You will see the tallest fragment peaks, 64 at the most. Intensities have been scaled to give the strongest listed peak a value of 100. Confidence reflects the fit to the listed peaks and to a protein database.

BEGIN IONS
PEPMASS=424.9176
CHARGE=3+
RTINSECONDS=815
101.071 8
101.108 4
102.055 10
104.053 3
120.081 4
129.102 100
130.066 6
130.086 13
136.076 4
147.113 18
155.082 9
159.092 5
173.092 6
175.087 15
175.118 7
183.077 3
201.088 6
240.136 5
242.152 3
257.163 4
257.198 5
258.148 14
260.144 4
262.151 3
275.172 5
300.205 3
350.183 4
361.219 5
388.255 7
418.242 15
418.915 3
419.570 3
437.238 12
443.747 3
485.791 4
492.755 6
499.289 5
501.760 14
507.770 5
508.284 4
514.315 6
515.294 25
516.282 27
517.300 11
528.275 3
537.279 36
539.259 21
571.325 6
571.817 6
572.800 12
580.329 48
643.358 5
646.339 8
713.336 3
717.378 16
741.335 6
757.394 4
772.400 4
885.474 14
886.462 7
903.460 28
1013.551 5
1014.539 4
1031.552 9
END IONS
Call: IKKWAEELQK - 99%
Mods: none | Elemental formula: C59H97N15O16 | Backbone bonds with an ion: 9 of 9 | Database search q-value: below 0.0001 | Species: Methanococcus maripaludis | Measured neutral mass: 1271.731 Da | Residues the ladder does not order: none
Assignments: immonium Q (101.071), immonium K (101.108), immonium E (102.055), y1-H2O+ (129.102), y1-NH3+ (130.086), y1+ (147.113), immonium W (159.092), y2-H2O+ (257.163), y2-NH3+ (258.148), y2+ (275.172), y6-H2O++ (350.183), y3+ (388.255), p-H2O+++ (418.915), y4-H2O+ (499.289), y8-NH3++ (507.770), int. KKWA (514.315), y8++ (516.282), y4+ (517.300), y9-H2O++ (571.325), y9-NH3++ (571.817), y9++ (580.329), y5+ (646.339), y6+ (717.378), b7+ (885.474), y7+ (903.460), y8-H2O+ (1013.551), y8-NH3+ (1014.539), y8+ (1031.552)

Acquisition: Species in the dataset: Nitratidesulfovibrio vulgaris str. Hildenborough and Methanococcus maripaludis S2. Conditions of this sample: treatment: monoculture; material: whole cells; medium: CCMA medium, anaerobic, 37 °C; time: stationary phase. Protease: trypsin. Tandem mass spectra were obtained on Orbitrap Exploris 480 by means of HCD fragmentation.